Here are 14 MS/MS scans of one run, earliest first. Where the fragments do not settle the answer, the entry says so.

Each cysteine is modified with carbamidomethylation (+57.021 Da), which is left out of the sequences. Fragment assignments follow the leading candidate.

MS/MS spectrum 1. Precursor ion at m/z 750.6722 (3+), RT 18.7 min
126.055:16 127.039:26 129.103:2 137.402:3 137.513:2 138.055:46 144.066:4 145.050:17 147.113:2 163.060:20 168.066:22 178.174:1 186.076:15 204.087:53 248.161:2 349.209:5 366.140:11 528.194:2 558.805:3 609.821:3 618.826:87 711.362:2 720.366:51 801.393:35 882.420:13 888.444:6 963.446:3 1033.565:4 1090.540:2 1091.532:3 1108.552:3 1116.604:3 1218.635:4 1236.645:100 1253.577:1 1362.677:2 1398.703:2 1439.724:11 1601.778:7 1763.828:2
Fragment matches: 129.10: y1-H2O+; 138.06: ox HexNAc fragment; 144.07: ox HexNAc fragment; 147.11: y1+; 168.07: ox HexNAc-2H2O; 186.08: ox HexNAc-H2O; 204.09: ox HexNAc; 248.16: y2+; 349.21: y3+; 366.14: ox HexHexNAc; 528.19: ox Hex2HexNAc; 618.83: Y1++; 720.37: Y2++; 801.39: Y3++; 882.42: Y4++; 963.45: Y5++; 1033.57: Y0+; 1236.65: Y1+; 1439.72: Y2+; 1601.78: Y3+; 1763.83: Y4+
Suggested sequence: IRN(HexNAc2Hex5)VSDTTK
Confidence in the match: 0.90
Protein match: Tyrosine-protein phosphatase non-receptor type substrate 1 (Sirpa, P97797)

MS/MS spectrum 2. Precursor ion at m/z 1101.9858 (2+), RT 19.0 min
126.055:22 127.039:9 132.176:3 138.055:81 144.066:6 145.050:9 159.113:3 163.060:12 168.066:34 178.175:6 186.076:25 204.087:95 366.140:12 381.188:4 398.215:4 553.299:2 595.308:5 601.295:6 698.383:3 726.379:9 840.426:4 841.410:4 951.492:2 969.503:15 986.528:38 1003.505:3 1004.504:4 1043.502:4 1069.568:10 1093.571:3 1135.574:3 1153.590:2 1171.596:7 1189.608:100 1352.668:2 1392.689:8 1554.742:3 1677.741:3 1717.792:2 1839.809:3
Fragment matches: 138.06: ox HexNAc fragment; 144.07: ox HexNAc fragment; 159.11: a2+; 168.07: ox HexNAc-2H2O; 186.08: ox HexNAc-H2O; 204.09: ox HexNAc; 366.14: ox HexHexNAc; 381.19: y3-NH3+; 398.22: y3+; 595.31: Y1++; 698.38: a7+; 726.38: b7+; 840.43: b8+; 986.53: Y0+; 1189.61: Y1+; 1392.69: Y2+; 1554.74: Y3+
Suggested sequence: SVTTSLHN(HexNAc2Hex5)K
Confidence in the match: 0.90
Protein match: Sortilin-related receptor (Sorl1, O88307)

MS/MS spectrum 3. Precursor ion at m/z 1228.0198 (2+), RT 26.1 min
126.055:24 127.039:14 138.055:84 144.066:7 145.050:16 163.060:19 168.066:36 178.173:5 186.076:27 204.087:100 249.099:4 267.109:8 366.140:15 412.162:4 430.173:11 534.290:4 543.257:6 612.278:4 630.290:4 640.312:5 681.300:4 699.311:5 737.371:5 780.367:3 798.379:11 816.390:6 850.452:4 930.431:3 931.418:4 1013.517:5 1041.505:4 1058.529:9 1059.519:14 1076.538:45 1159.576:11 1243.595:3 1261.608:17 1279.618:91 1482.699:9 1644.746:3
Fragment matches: 138.06: ox HexNAc fragment; 144.07: ox HexNAc fragment; 168.07: ox HexNAc-2H2O; 186.08: ox HexNAc-H2O; 204.09: ox HexNAc; 249.10: b2-H2O+; 267.11: b2+; 366.14: ox HexHexNAc; 412.16: b3-H2O+; 430.17: b3+; 534.29: y5+; 543.26: b4+; 612.28: b5-H2O+; 630.29: b5+; 640.31: Y1++; 699.31: b6-H2O+; 798.38: b7-H2O+; 816.39: b7+; 930.43: b8+; 1076.54: Y0+; 1279.62: Y1+; 1482.70: Y2+; 1644.75: Y3+
Suggested sequence: EHYLSSVNK plus an N-glycan near 1378 Da; its composition is open
Confidence in the match: 0.90

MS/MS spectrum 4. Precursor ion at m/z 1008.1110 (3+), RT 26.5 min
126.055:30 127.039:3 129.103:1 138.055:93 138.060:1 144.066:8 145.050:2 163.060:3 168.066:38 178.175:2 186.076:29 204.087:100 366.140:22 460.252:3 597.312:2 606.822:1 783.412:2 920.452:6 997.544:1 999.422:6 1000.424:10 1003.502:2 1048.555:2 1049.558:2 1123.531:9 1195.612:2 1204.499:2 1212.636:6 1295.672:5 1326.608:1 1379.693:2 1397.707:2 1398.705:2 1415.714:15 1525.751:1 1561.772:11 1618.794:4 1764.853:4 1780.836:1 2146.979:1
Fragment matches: 138.06: ox HexNAc fragment; 144.07: ox HexNAc fragment; 168.07: ox HexNAc-2H2O; 186.08: ox HexNAc-H2O; 204.09: ox HexNAc; 366.14: ox HexHexNAc; 460.25: y4+; 597.31: y5+; 606.82: Y0++; 783.41: y7+; 920.45: b9-NH3+; 997.54: y9+; 1212.64: Y0+; 1415.71: Y1+; 1561.77: Y1+Fuc+; 1618.79: Y2+; 1764.85: Y2+Fuc+; 1780.84: Y3+
Suggested sequence: N(HexNAc5Hex4Fuc1)TTISVHPSTR
Confidence in the match: 0.90

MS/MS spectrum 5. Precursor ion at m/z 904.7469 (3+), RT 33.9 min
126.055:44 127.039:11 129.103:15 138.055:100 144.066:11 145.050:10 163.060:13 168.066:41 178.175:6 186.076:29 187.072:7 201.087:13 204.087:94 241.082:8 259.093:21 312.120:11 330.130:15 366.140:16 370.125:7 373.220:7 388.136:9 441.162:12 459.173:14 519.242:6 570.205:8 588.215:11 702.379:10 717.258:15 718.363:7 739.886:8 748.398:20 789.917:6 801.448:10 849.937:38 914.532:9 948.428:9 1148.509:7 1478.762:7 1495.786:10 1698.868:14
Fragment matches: 138.06: ox HexNAc fragment; 144.07: ox HexNAc fragment; 168.07: ox HexNAc-2H2O; 186.08: ox HexNAc-H2O; 204.09: ox HexNAc; 366.14: ox HexHexNAc; 373.22: y3+; 702.38: y6+; 748.40: Y0++; 801.45: y7+; 849.94: Y1++; 914.53: y8+; 1495.79: Y0+; 1698.87: Y1+
Suggested sequence: AN(HexNAc2Hex5)GTTHLVVTEPTR
Confidence in the match: 0.90

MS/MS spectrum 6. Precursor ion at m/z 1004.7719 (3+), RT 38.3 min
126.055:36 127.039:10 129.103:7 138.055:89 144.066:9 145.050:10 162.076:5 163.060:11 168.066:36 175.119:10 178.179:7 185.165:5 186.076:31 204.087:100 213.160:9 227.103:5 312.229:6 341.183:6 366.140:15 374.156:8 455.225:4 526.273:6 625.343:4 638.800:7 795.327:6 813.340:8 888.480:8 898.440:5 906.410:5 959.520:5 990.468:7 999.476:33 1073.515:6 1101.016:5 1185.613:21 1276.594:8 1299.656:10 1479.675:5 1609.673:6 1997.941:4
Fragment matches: none made
Suggested sequence: no confident match

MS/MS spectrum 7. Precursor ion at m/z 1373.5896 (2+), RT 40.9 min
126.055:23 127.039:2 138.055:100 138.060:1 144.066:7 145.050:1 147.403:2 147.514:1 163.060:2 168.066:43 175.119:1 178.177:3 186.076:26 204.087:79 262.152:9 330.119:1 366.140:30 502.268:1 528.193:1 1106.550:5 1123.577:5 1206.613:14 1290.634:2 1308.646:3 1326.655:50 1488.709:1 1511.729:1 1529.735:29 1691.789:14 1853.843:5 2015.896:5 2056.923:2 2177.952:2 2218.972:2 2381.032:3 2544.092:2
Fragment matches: 138.06: ox HexNAc fragment; 144.07: ox HexNAc fragment; 168.07: ox HexNAc-2H2O; 175.12: y1+; 186.08: ox HexNAc-H2O; 204.09: ox HexNAc; 262.15: y2+; 366.14: ox HexHexNAc; 502.27: b5-H2O+; 528.19: ox Hex2HexNAc; 1123.58: Y0+; 1326.66: Y1+; 1529.74: Y2+; 1691.79: Y3+; 1853.84: Y4+; 2015.90: Y5+
Suggested sequence: LAYATIN(HexNAc4Hex5)DSR
Confidence in the match: 0.90

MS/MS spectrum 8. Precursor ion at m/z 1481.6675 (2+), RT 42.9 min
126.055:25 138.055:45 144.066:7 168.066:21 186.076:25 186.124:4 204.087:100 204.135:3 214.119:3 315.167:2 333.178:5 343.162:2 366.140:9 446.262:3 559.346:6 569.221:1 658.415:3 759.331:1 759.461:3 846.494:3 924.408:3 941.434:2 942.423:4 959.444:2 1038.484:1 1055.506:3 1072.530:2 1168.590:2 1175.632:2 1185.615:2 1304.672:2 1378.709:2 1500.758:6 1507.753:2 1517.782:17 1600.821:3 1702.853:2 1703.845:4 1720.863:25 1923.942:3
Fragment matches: 138.06: ox HexNAc fragment; 144.07: ox HexNAc fragment; 168.07: ox HexNAc-2H2O; 186.08: ox HexNAc-H2O; 186.12: a2+; 204.09: ox HexNAc; 204.14: y2+; 214.12: b2+; 315.17: a3+; 333.18: y3+; 343.16: b3+; 366.14: ox HexHexNAc; 446.26: y4+; 559.35: y5+; 658.42: y6+; 759.33: b7+; 759.46: y7+; 846.49: y8+; 941.43: b9-H2O+; 942.42: b9-NH3+; 959.44: b9+; 1055.51: b10-NH3+; 1072.53: b10+; 1168.59: b11-NH3+; 1175.63: y11+; 1185.62: b11+; 1304.67: y12+; 1517.78: Y0+; 1720.86: Y1+; 1923.94: Y2+
Suggested sequence: NVETNNSTVLIEGK + an N-glycan of composition HexNAc4Hex3Fuc1 (+1444.534 Da) (site open)
Confidence in the match: 0.90

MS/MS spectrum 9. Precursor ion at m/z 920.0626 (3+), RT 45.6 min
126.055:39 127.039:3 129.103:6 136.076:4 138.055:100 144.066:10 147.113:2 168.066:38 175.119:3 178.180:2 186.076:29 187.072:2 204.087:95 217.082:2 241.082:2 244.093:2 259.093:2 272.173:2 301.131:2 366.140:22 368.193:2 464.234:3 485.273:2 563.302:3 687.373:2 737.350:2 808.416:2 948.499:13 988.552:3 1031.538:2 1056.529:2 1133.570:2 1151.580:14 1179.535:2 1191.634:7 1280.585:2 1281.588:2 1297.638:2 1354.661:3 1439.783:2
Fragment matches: 129.10: y1-H2O+; 138.06: ox HexNAc fragment; 144.07: ox HexNAc fragment; 147.11: y1+; 168.07: ox HexNAc-2H2O; 186.08: ox HexNAc-H2O; 204.09: ox HexNAc; 366.14: ox HexHexNAc; 368.19: b4-H2O+; 464.23: y3+; 485.27: b5+; 563.30: y4+; 948.50: Y0+; 1151.58: Y1+; 1297.64: Y1+Fuc+; 1354.66: Y2+
Suggested sequence: N(HexNAc5Hex4Fuc1)ATVVWMK
Confidence in the match: 0.90

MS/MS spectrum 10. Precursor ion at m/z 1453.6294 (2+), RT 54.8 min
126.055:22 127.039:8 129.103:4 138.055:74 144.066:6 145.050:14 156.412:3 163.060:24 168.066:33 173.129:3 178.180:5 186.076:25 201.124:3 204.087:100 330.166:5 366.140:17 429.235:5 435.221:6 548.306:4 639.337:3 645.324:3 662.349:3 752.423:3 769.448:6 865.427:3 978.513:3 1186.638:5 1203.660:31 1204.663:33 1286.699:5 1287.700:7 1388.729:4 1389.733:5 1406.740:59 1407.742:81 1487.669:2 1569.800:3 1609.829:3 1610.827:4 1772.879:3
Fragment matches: 129.10: y1-H2O+; 138.06: ox HexNAc fragment; 144.07: ox HexNAc fragment; 168.07: ox HexNAc-2H2O; 173.13: a2+; 186.08: ox HexNAc-H2O; 201.12: b2+; 204.09: ox HexNAc; 330.17: b3+; 366.14: ox HexHexNAc; 429.24: b4+; 435.22: y4+; 548.31: y5+; 639.34: b6-NH3+; 645.32: y6-NH3+; 662.35: y6+; 752.42: b7-NH3+; 769.45: b7+; 1203.66: Y0+; 1204.66: Y0+ isotope; 1406.74: Y1+; 1407.74: Y1+ isotope; 1609.83: Y2+; 1610.83: Y2+ isotope
Suggested sequence: SLEVLN(HexNAc2Hex8)LSSNK
Confidence in the match: 0.90

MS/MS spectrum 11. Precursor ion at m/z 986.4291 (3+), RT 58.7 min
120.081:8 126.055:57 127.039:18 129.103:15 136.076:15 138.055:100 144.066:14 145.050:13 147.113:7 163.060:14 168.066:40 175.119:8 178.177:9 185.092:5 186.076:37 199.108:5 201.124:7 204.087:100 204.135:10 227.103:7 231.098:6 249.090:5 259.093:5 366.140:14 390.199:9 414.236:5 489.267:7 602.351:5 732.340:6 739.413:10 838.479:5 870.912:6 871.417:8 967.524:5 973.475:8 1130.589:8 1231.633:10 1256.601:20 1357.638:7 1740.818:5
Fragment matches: none made
Suggested sequence: unidentified

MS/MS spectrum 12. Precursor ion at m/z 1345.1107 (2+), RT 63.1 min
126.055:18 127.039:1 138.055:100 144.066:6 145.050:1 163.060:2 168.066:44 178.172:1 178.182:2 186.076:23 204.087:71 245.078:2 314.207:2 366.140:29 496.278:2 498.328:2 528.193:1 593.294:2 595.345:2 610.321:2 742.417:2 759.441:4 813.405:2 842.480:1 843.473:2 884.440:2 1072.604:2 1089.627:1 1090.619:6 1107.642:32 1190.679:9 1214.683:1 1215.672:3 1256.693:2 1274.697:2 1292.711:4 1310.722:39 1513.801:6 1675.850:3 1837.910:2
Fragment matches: 138.06: ox HexNAc fragment; 144.07: ox HexNAc fragment; 168.07: ox HexNAc-2H2O; 186.08: ox HexNAc-H2O; 204.09: ox HexNAc; 314.21: b3+; 366.14: ox HexHexNAc; 496.28: y4+; 498.33: b5+; 528.19: ox Hex2HexNAc; 593.29: y5-NH3+; 595.35: b6-NH3+; 610.32: y5+; 742.42: b7-NH3+; 759.44: b7+; 842.48: b8-H2O+; 1107.64: Y0+; 1310.72: Y1+; 1513.80: Y2+; 1675.85: Y3+; 1837.91: Y4+
Suggested sequence: VLTLAN(HexNAc3Hex6)FTTK
Confidence in the match: 0.90
Protein match: Thy-1 membrane glycoprotein (Thy1, P01831)

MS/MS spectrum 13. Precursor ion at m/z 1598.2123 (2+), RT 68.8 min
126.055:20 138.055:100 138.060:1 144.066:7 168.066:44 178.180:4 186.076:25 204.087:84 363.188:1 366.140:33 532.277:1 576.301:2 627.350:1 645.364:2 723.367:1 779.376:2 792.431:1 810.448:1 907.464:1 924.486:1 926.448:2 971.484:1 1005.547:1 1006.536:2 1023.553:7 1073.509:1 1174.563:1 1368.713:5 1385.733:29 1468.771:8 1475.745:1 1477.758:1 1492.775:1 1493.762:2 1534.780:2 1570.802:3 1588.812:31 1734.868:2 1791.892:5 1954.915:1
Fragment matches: 138.06: ox HexNAc fragment; 144.07: ox HexNAc fragment; 168.07: ox HexNAc-2H2O; 186.08: ox HexNAc-H2O; 204.09: ox HexNAc; 363.19: y3+; 366.14: ox HexHexNAc; 576.30: y5+; 645.36: b6-H2O+; 723.37: y6+; 792.43: b7-H2O+; 810.45: b7+; 907.46: b8-NH3+; 924.49: b8+; 971.48: y8+; 1005.55: b9-H2O+; 1006.54: b9-NH3+; 1023.55: b9+; 1385.73: Y0+; 1588.81: Y1+; 1734.87: Y1+Fuc+; 1791.89: Y2+
Suggested sequence: LSTLTFFN(HexNAc5Hex4Fuc1)VSEK
Confidence in the match: 0.90

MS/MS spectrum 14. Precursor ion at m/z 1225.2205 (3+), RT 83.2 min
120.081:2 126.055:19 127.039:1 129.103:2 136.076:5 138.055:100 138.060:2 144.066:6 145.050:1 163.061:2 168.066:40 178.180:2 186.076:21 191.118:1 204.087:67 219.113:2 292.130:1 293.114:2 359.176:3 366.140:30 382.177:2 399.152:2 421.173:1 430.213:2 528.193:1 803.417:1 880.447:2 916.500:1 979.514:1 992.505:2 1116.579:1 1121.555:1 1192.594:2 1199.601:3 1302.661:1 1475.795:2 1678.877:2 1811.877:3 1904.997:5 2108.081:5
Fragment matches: 129.10: y1-H2O+; 136.08: Y immonium; 138.06: ox HexNAc fragment; 144.07: ox HexNAc fragment; 168.07: ox HexNAc-2H2O; 186.08: ox HexNAc-H2O; 204.09: ox HexNAc; 359.18: b3+; 366.14: ox HexHexNAc; 430.21: b4+; 528.19: ox Hex2HexNAc; 803.42: b7+; 916.50: b8+; 1116.58: b10+; 1302.66: b11+; 1475.80: y12+; 1905.00: Y0+; 2108.08: Y1+
Suggested sequence: LMNAPLYLAEWQNITK, glycosylated (about 1769 Da of glycan, composition uncertain)
Confidence in the match: 0.90

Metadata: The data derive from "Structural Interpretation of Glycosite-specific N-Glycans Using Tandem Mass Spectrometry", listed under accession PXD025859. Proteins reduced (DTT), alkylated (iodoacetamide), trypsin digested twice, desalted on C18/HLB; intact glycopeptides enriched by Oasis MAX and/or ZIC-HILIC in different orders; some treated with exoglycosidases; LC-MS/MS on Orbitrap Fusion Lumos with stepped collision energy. Experimental condition: organism: Mus musculus; material: brain; treatment: sialidase. The digest was prepared with trypsin. Instrument: Orbitrap Fusion Lumos, HCD.